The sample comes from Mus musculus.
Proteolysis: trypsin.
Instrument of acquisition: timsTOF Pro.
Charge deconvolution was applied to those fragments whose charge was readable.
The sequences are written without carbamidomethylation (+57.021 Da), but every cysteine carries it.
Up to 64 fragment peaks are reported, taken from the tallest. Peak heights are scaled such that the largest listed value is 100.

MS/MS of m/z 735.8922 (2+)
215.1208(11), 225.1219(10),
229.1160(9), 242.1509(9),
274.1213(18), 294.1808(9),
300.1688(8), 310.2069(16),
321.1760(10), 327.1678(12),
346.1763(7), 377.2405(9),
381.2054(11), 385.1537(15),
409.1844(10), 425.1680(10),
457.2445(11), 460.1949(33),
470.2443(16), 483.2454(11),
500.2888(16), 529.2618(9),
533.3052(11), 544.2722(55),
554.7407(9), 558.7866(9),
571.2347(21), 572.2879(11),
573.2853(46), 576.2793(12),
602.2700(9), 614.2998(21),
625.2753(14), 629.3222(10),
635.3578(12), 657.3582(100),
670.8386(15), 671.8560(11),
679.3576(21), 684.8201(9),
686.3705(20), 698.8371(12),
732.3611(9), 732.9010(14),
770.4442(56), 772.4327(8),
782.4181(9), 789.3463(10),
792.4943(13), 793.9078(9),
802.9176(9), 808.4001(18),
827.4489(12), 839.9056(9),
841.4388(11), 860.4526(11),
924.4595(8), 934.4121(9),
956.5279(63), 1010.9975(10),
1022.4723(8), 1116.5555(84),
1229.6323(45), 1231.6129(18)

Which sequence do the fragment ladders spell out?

For the precursor at m/z 735.8922 in charge state 2+, the neutral mass is 1469.770 Da.

y ions in order from the C-terminus, measured from water plus a proton (19.018):
y2 294.1808: +275.1630 = tentatively F + K, order unknown
y3 457.2445: +163.0637 = Y
y4 544.2722: +87.0277 = S
y5 657.3582: +113.0860 = L/I
y6 770.4442: +113.0860 = L/I
y7 956.5279: +186.0837 = W
y8 1116.5555: +160.0276 = C(+57.02)
y9 1229.6323: +113.0768 = L/I
Subtracting the last y ion from MH+: 241.14 = tentatively L/I + Q, order unknown

That gives [241.14]LCWLLSY[275.1630]; these steps do not settle the rest. Leu and Ile weigh the same, so both are written L.

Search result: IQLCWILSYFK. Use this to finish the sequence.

- IQ: calculated 241.143, observed 241.14
- FK: calculated 275.163, observed 275.1630
Calculated mass 1469.774 Da; observed 1469.770 Da.

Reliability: very high, 99%
Peak assignments: 294.1808 = y2, 457.2445 = y3, 544.2722 = y4, 657.3582 = y5, 770.4442 = y6, 956.5279 = y7, 1116.5555 = y8, 558.7866 = y8^2+, 1229.6323 = y9, 679.3576 = y10^2+, 242.1509 = b2, 470.2443 = y7-17^2+, 670.8386 = y10-17^2+, 225.1219 = b2-17, 274.1213 = int(LC), 300.1688 = int(WI), 500.2888 = int(WILS), 573.2853 = int(LCWI)